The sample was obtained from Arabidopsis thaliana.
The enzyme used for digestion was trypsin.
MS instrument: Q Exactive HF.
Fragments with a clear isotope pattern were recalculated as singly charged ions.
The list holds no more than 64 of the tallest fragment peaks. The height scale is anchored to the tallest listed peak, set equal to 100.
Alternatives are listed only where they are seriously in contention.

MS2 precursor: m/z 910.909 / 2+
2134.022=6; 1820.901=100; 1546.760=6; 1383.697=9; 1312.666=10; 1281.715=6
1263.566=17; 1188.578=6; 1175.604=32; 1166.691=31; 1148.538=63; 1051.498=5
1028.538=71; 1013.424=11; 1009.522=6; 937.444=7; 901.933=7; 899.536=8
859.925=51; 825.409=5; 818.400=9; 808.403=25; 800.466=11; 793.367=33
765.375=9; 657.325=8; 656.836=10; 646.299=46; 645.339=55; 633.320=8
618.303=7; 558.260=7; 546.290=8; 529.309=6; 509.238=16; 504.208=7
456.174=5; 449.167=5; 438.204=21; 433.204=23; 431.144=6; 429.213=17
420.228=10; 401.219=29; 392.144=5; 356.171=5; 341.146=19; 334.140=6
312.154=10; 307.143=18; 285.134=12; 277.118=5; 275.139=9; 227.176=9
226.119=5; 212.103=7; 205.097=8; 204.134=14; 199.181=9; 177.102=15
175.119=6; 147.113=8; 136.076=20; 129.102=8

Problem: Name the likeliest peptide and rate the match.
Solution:
- [Gln->pyro-Glu]-QLGFEDPNEYPQLC[Carbamidomethyl]K (high, 99%)

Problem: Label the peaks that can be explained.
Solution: y1 +K (147.113), y2 +C[Carbamidomethyl] (307.143), y3 +L (420.228), y5 +PQ (645.339), y6 +Y (808.403), y7 +E (937.444), y8 +N (1051.498), y9 +P (1148.538), y10 +D (1263.566), b4 (429.213), b5 +E (558.260), b9 (1013.424), y1-H2O (129.102), a4 (401.219), internal GFE (334.140), internal PNE (341.146), internal FED (392.144), internal GFED (449.167), internal EDPN (456.174), internal PNEY (504.208), imm(Y) (136.076)